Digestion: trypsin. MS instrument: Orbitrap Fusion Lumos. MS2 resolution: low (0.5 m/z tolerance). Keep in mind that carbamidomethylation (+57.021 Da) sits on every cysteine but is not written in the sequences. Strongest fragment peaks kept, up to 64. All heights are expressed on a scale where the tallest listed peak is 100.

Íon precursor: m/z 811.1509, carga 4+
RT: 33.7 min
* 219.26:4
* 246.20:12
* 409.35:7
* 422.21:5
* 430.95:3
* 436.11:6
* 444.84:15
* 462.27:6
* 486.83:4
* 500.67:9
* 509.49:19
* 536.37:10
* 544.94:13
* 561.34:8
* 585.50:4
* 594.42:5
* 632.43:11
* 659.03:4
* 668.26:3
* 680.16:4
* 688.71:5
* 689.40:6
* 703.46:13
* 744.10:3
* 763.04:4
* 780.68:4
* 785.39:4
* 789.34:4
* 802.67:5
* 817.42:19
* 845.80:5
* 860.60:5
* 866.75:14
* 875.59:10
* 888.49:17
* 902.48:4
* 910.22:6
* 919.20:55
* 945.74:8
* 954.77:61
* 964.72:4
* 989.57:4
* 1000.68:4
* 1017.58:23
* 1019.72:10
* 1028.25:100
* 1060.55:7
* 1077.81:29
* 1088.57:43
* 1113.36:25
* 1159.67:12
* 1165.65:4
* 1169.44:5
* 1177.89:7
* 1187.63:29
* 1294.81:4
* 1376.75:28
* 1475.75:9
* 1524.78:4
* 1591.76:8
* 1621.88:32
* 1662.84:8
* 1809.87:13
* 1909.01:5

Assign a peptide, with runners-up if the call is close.
GREFAAANAEAVFASQPTEEGVREYVTDVK (confidence 99%)

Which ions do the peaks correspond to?
246.20 = y2; 409.35 = b8^2; 444.84 = b9^2; 462.27 = y4; 509.49 = b10^2; 544.94 = b11^2; 561.34 = y5 or b5; 594.42 = b12^2; 632.43 = b6; 703.46 = b7; 763.04 = y13^2; 817.42 = b8; 866.75 = y15-18^2; 875.59 = y15^2; 888.49 = b9; 919.20 = y16^2; 945.74 = y17-18^2; 954.77 = y17^2; 989.57 = a10; 1017.58 = b10; 1028.25 = y18^2; 1060.55 = a11; 1077.81 = y19^2; 1088.57 = b11; 1113.36 = y20^2; 1159.67 = a12; 1165.65 = y10; 1177.89 = y21^2; 1187.63 = b12; 1294.81 = y11; 1376.75 = y26^2; 1475.75 = b15-17; 1524.78 = y13; 1621.88 = y14

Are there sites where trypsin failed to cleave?
The chain stayed uncut after R2 and R23, which makes 2.

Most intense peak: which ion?
mz=1028.25; ion=y18^2; description=the last 18 residues (FASQPTEEGVREYVTDVK), charge 2+

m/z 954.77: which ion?
m/z 954.77 = y17^2; the last 17 residues (ASQPTEEGVREYVTDVK), charge 2+.

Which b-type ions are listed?
b6, b7, b8, b9, b10, b11 and b12.